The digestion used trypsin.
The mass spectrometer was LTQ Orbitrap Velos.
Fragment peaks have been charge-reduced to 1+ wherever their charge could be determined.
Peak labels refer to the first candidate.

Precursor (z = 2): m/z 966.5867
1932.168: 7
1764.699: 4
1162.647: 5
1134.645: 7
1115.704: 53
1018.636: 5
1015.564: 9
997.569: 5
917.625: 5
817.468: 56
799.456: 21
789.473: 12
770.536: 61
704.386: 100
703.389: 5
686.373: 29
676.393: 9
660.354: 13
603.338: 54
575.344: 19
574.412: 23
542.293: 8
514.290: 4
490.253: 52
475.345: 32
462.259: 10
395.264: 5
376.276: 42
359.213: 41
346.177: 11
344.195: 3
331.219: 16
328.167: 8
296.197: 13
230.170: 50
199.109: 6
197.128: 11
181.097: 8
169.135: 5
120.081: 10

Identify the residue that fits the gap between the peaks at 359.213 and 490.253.
Taking the difference yields 131.040, in agreement with methionine (M), residue mass 131.040.

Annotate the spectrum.
120.081 is imm(F), 169.135 is int PV-28, 181.097 is int PT-18, 197.128 is int PV, 199.109 is int PT, 230.170 is whole tag, 296.197 is int PVV, 328.167 is int MLT-18, 331.219 is a1, 344.195 is int FPV, 346.177 is int MLT, 359.213 is b1, 376.276 is y1, 395.264 is int PVVV, 462.259 is a2, 475.345 is y2, 490.253 is b2, 574.412 is y3, 575.344 is a3, 603.338 is b3, 676.393 is a4, 686.373 is b4-18, 704.386 is b4, 770.536 is y5, 789.473 is a5, 799.456 is b5-18, 817.468 is b5, 1015.564 is b7, 1115.704 is y8, 1134.645 is a8, 1162.647 is b8, 1932.168 is prec

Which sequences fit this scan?
[+229.1629]-EMLTLPTFPVVVK[+229.1629]
Probability correct: 99%
Lower-ranked matches: none

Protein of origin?
Synapsin-2 (Syn2, Q64332), residues 258 to 270.